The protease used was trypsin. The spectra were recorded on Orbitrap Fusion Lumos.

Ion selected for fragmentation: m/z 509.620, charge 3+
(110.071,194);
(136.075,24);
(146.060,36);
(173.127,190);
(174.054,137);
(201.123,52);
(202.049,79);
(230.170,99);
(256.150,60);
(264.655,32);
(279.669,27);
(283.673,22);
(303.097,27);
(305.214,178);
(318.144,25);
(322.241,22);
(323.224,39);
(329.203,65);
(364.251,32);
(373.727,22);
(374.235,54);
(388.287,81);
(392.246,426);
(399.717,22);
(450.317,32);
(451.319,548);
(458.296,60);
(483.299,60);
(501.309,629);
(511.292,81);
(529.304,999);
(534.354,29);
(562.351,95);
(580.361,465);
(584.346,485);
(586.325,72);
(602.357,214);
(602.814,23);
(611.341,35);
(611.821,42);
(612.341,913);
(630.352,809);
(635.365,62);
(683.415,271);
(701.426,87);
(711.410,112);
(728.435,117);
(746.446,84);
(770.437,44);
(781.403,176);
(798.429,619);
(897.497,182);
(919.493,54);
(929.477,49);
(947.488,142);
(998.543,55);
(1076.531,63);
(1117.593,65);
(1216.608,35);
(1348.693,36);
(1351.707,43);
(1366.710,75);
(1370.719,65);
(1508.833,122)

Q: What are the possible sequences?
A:
1. [TMTpro]-SHTVW[Dioxidation]EK[TMTpro] - good, 90%

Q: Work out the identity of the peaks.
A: H immonium = 110.071 | TV-CO internal = 173.127 | TV internal = 201.123 | b2-H2O²⁺ = 256.150 | intact tag = 305.214 | VW[Dioxidation] internal = 318.144 | a1 = 364.251 | b1 = 392.246 | y3²⁺ = 399.717 | y1 = 451.319 | a2 = 501.309 | b2-H2O = 511.292 | b2 = 529.304 | y2-H2O = 562.351 | y2 = 580.361 | a3 = 602.357 | b3-H2O = 612.341 | b3 = 630.352 | b4-H2O = 711.410 | y3-NH3 = 781.403 | y3 = 798.429 | y4 = 897.497 | a5 = 919.493 | b5-H2O = 929.477 | b5 = 947.488 | y5 = 998.543 | b6 = 1076.531 | y6-H2O = 1117.593

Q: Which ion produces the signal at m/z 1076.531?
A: What appears at m/z 1076.531 is b6, namely the first 6 residues (SHTVWE), charge 1+.